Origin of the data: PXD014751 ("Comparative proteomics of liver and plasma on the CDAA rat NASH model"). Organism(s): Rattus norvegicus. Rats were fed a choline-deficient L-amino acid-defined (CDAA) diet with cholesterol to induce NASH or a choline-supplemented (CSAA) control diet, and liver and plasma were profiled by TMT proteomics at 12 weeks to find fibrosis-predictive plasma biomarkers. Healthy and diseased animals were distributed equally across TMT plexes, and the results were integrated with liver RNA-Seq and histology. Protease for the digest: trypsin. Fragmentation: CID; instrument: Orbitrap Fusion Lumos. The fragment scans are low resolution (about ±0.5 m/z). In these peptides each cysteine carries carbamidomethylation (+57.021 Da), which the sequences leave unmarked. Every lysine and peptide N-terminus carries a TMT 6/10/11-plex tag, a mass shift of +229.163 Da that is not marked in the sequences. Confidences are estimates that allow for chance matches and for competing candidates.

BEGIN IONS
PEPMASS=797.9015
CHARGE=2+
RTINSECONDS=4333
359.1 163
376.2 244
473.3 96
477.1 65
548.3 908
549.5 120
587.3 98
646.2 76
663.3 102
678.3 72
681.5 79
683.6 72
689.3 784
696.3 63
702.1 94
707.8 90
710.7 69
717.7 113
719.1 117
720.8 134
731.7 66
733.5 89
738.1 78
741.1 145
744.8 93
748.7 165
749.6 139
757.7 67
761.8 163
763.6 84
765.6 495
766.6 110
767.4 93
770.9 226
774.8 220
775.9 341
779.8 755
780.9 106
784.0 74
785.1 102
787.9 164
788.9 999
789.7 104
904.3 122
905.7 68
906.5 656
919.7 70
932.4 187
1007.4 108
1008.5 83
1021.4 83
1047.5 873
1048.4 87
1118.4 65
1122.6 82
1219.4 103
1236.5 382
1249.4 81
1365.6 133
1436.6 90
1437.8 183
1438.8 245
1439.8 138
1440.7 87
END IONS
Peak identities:
376.2  y1
477.1  y2
548.3  y3
663.3  y4
906.5  y6
1021.4  y7
1122.6  y8
1236.5  y10
359.1  b1
473.3  b3
689.3  b5
932.4  b7
1047.5  b8
1118.4  b9
1219.4  b10
646.2  y4-NH3
788.9  precursor-H2O++
1048.4  b8 M+1
Likeliest peptide: EGGTDNEDATK (99%)
Molecular formula: C59[13C]8H109N15[15N]2O27 | Theoretical neutral mass: 1593.7888 Da | Error: -0.2 ppm | Share of listed intensity explained: 48% | Cleavages seen: 8 of 10 | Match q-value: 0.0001